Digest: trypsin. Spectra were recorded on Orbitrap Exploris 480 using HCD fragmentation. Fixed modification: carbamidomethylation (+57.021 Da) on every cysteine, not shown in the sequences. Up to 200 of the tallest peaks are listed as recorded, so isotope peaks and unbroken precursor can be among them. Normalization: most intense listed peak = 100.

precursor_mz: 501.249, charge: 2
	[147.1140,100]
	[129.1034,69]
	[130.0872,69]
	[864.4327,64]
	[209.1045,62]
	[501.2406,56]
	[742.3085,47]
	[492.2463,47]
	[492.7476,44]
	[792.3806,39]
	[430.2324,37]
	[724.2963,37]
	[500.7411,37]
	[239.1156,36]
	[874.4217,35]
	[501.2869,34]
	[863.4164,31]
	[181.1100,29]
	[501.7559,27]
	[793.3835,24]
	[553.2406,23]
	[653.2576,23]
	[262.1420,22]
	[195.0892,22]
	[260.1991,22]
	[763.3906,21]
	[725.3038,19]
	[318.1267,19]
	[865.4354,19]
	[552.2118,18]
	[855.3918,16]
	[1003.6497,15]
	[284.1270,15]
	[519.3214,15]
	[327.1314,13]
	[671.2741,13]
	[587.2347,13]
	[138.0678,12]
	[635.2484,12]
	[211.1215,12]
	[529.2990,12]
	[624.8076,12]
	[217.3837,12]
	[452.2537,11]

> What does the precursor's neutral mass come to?
That works out to 1000.483 Da: (m/z − 1.00728) × 2.

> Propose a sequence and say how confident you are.
HTEDSTALK - 99%

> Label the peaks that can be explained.
y1-H2O = 129.10, y1-NH3 = 130.09, y1 = 147.11, a2 = 211.12, b2 = 239.12, y2 = 260.20, b6-H2O++ = 327.13, precursor-H2O++ = 492.25, precursor-H2O++ M+1 = 492.75, y5 = 519.32, b5-H2O = 552.21, b6-H2O = 653.26, b6 = 671.27, b7-H2O = 724.30, b7-H2O M+1 = 725.30, b7 = 742.31, y7 = 763.39, b8 = 855.39, y8 = 864.43, y8 M+1 = 865.44

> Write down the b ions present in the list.
b2, b6, b7 and b8.

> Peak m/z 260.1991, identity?
The m/z 260.1991 peak is y2, meaning the last 2 residues (LK), charge 1+.

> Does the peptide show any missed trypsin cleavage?
It has none.